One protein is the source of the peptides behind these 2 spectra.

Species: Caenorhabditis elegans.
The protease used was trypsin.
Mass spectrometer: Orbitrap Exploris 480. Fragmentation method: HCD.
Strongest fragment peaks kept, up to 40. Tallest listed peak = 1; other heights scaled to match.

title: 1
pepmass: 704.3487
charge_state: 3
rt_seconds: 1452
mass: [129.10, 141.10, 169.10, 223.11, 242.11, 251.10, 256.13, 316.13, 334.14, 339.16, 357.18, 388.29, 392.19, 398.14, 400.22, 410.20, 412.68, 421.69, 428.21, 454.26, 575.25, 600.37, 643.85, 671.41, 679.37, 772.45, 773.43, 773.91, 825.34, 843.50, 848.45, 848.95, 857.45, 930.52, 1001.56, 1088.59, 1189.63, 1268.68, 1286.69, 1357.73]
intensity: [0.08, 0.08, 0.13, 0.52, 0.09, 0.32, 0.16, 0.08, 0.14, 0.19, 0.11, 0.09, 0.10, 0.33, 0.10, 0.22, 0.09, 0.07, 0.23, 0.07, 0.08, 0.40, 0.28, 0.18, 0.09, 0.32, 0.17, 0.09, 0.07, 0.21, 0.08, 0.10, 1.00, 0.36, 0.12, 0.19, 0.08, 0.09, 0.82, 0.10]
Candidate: SYM[+15.9949]PASTAPTSASATAPDLKK (confidence 99%)
Labelled peaks: 129.10 is y1-H2O, 141.10 is internal-PA-CO, 169.10 is internal-PA, 223.11 is a2, 251.10 is b2, 256.13 is internal-PAS, 316.13 is internal-M[+15.9949]PA, 334.14 is b3-CH4SO, 357.18 is internal-PAST, 388.29 is y3, 398.14 is b3, 428.21 is internal-PASTA, 454.26 is internal-PDLK, 600.37 is y5, 643.85 is y13++, 671.41 is y6, 679.37 is y14++, 772.45 is y7, 825.34 is b8, 843.50 is y8, 848.45 is y18-H2O++, 848.95 is y18-H2O++ isotope, 857.45 is y18++, 930.52 is y9, 1001.56 is y10, 1088.59 is y11, 1189.63 is y12, 1268.68 is y13-H2O, 1286.69 is y13, 1357.73 is y14

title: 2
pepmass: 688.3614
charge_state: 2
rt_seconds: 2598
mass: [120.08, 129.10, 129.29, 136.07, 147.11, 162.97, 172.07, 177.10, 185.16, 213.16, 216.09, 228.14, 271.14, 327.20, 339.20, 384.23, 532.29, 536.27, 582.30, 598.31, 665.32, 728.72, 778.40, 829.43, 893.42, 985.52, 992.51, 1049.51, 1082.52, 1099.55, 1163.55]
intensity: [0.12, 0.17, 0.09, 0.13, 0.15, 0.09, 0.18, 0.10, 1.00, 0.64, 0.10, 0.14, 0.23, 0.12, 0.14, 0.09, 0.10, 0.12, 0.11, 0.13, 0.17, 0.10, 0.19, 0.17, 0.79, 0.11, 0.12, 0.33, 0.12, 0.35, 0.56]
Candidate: VLNGVDLEM[+15.9949]ELK (confidence 99%)
Labelled peaks: 129.10 is y1-H2O, 147.11 is y1, 172.07 is internal-NG, 185.16 is a2, 213.16 is b2, 271.14 is internal-NGV, 327.20 is b3, 384.23 is b4, 536.27 is y4, 598.31 is b6, 665.32 is y5, 778.40 is y6, 893.42 is y7, 985.52 is y9-CH4SO, 992.51 is y8, 1049.51 is y9, 1099.55 is y10-CH4SO, 1163.55 is y10

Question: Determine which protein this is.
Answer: C3H1-type domain-containing protein (rbm-26, A0A2K5ATS7).

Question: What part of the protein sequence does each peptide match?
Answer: SYMPASTAPTSASATAPDLKK (77-97), VLNGVDLEMELK (672-683).

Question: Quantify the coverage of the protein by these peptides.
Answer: The protein has 721 residues and they cover 33 of them (5%).